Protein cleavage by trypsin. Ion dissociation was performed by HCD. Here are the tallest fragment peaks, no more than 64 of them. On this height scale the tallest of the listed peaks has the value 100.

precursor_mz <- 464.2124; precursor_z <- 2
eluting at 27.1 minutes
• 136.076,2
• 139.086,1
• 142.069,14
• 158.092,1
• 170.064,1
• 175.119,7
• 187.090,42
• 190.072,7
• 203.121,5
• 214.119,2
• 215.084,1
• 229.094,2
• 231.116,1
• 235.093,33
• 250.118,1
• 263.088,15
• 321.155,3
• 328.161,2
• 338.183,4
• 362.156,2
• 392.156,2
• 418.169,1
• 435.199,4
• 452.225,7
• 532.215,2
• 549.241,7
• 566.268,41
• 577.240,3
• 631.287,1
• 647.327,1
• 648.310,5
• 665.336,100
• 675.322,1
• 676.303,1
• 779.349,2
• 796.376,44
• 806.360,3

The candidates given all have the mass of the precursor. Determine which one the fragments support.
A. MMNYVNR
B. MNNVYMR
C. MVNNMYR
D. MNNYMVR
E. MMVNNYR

Answer: E (MMVNNYR). Matched b and y ions: 4 for A, 2 for B, 4 for C, 2 for D and 8 for E.

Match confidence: 99%
Explained peaks: 175.119 [y1], 338.183 [y2], 452.225 [y3], 566.268 [y4], 665.336 [y5], 796.376 [y6], 263.088 [b2], 362.156 [b3], 158.092 [y1-NH3], 321.155 [y2-NH3], 435.199 [y3-NH3], 549.241 [y4-NH3], 648.310 [y5-NH3], 779.349 [y6-NH3], 235.093 [a2], 203.121 [MV-CO internal], 214.119 [VN internal], 229.094 [NN internal], 231.116 [MV internal], 328.161 [VNN internal], 392.156 [NNY internal], 136.076 [Y immonium]